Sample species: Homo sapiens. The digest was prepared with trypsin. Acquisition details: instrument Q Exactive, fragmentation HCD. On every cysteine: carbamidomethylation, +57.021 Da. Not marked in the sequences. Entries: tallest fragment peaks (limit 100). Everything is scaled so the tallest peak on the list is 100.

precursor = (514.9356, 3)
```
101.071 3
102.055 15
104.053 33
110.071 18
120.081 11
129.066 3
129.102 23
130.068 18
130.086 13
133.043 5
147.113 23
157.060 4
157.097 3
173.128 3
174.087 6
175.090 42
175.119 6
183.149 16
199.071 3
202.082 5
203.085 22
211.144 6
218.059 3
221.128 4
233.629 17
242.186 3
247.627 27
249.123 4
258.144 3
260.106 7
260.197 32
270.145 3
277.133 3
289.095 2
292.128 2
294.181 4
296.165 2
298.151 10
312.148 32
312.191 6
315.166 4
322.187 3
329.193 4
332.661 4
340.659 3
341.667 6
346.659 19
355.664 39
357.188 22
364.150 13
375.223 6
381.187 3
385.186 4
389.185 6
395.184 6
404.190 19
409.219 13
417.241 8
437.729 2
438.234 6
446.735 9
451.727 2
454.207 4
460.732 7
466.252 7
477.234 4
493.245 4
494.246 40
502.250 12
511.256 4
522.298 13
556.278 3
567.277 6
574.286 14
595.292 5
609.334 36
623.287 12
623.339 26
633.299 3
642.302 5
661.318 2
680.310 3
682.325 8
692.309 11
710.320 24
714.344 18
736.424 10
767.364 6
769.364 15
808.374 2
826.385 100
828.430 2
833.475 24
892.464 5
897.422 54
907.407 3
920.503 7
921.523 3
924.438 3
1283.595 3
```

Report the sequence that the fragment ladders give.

In neutral form, the 3+ precursor at m/z 514.9356 has a mass of 1541.785 Da.

Reading from the C-terminal end, the y series starts at water plus a proton (19.018):
y1 147.113: +128.095 = K
y2 260.197: +113.084 = L/I
y3 375.223: +115.026 = D
y5 623.339: +248.116 = possibly F + T (order not shown)
y6 736.424: +113.085 = L/I
y7 833.475: +97.051 = P
y8 920.503: +87.028 = S
From the final y ion to the whole peptide (MH+): 622.29 = a gap, not read here

b series, N-terminal residue first, counted from a proton (1.007):
b(n) 357.188: +356.181 = a gap, not read here
b(n) 494.246: +137.058 = H
b(n) 623.287: +129.041 = E
b(n) 710.320: +87.033 = S
b(n) 1283.595: +573.275 = a gap, not read here
(MH+ - H2O) less the final b ion: 241.19 = possibly K + L/I (order not shown)

Putting the steps together: [356.181 Da]HESPL[248.116 Da]DLK. This is not a full sequence. Mass does not tell L from I, so L stands for either.

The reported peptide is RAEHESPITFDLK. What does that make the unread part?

RAE weighs 356.181, for the gap of 356.181.
TF weighs 248.116, for the gap of 248.116.
Calculated mass 1541.784 Da; observed 1541.785 Da.

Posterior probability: 99%
Matched peaks:
| m/z | ion |
|---|---|
| 494.25 | b4 |
| 355.66 | b6^2 |
| 312.15 | b5^2 |
| 260.20 | y2 |
| 247.63 | b4^2 |
| 623.34 | y5 |
| 710.32 | b6 |
| 833.48 | y7 |
| 129.10 | y1-18 |
| 147.11 | y1 |
| 357.19 | b3 |
| 346.66 | b6-18^2 |
| 404.19 | b7^2 |
| 110.07 | immonium H |
| 183.15 | int. PI-28 |
| 102.06 | immonium E |
| 574.29 | int. PITFD |
| 364.15 | int. TFD |
| 130.09 | y1-17 |
| 623.29 | b5 |
| 502.25 | b9-18^2 |
| 120.08 | immonium F |
| 692.31 | b6-18 |
| 736.42 | y6 |
| 417.24 | y7^2 |
| 682.33 | a6 |
| 466.25 | a4 |
| 920.50 | y8 |
| 460.73 | b8^2 |
| 211.14 | int. PI |
| 395.18 | b7-18^2 |
| 375.22 | y3 |
| 312.19 | int. PIT |
| 595.29 | a5 |
| 642.30 | b11^2 |
| 329.19 | a3 |
| 511.26 | b9^2 |
| 294.18 | int. PIT-18 |
| 477.23 | int. ITFD |
| 249.12 | int. TF |
| 221.13 | int. TF-28 |
| 242.19 | y2-18 |
| 633.30 | b11-18^2 |
| 1283.60 | b11 |
| 451.73 | b8-18^2 |
Probably mixed in: NSLFEYQK/2 at m/z 514.76, with b2 202.08, b3 315.17, y3 438.23, y4 567.28, y5 714.34